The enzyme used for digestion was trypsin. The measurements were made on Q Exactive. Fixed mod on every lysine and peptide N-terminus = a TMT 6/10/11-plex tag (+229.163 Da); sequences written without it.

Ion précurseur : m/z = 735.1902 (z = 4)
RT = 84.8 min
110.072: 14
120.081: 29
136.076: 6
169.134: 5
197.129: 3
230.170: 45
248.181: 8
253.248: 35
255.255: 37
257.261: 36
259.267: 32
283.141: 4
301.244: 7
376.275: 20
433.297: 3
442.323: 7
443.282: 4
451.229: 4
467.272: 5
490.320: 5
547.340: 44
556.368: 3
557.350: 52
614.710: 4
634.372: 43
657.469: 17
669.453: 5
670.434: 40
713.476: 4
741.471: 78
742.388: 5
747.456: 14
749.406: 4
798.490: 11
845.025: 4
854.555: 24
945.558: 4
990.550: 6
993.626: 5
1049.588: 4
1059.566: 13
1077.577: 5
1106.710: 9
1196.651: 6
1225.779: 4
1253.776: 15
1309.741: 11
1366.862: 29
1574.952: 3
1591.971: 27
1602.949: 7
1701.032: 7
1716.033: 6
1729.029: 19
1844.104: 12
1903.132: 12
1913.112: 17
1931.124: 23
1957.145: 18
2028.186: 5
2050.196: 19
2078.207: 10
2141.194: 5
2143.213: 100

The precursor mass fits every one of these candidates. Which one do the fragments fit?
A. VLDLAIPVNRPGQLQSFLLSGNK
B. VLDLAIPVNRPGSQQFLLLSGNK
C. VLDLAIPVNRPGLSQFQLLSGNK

A, namely VLDLAIPVNRPGQLQSFLLSGNK.

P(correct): 99%
Fragment ions: 376.275: y1, 490.320: y2, 547.340: y3, 634.372: y4, 747.456: y5, 442.323: b2, 557.350: b3, 670.434: b4, 741.471: b5, 854.555: b6, 1602.949: b13, 1716.033: b14, 1844.104: b15, 1931.124: b16, 2078.207: b17, 1913.112: b16-H2O, 301.244: a1, 713.476: a5, 1574.952: a13, 1903.132: a16, 2050.196: a17, 169.134: int. PV-CO, 197.129: int. PV, 283.141: int. PGQ, 467.272: int. PVNR, 120.081: immonium F, 230.170: tag ion